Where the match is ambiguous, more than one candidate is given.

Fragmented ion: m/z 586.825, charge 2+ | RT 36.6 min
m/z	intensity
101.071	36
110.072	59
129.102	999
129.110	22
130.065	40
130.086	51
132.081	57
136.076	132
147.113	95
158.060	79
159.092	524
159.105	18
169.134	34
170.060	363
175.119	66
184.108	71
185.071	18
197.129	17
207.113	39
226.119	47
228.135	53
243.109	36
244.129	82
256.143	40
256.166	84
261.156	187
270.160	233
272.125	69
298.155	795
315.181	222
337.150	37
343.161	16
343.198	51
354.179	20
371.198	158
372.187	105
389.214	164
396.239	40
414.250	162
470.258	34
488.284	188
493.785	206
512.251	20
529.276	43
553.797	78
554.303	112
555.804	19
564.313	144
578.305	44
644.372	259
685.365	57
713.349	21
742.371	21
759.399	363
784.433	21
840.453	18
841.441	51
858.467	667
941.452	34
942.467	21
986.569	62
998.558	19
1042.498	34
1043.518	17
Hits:
#1 WKVDGVVQNK [99%]
Modified residues: none
Elemental formula: C53H85N15O15
Measured neutral mass: 1171.635 Da
Order not fixed by the main ion series: G5-V6
Fragment matches: 129.10 is y(1)-H2O, 298.16 is b(2)-NH3, 858.47 is y(8), 159.09 is W immonium, 759.40 is y(7), 644.37 is y(6), 315.18 is b(2), 493.79 is y(9)++, 488.28 is y(4), 261.16 is y(2), 389.21 is y(3), 414.25 is b(3), 371.20 is y(7)-H2O++, 372.19 is y(3)-NH3, 147.11 is y(1), 256.17 is int GVV, 244.13 is y(2)-NH3, 272.13 is int VDG, 986.57 is y(9), 685.37 is b(6), 228.14 is int VQ, 841.44 is y(8)-NH3, 343.20 is int KVD, 130.09 is y(1)-NH3, 578.31 is parent-NH3++, 529.28 is b(4), 396.24 is b(3)-H2O, 243.11 is int QN, 101.07 is Q immonium, 784.43 is b(7), 742.37 is y(7)-NH3, 512.25 is b(4)-NH3, 840.45 is y(8)-H2O

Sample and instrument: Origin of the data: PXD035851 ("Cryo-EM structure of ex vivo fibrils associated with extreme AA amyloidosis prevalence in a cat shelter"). Taxonomy: Felis catus. Sample details: strain: domestic short hair; material: kidney; health: AA amyloidosis with renal failure; setting: animal shelter. The enzyme used for digestion was trypsin. Note that the data were acquired on Q Exactive with HCD fragmentation.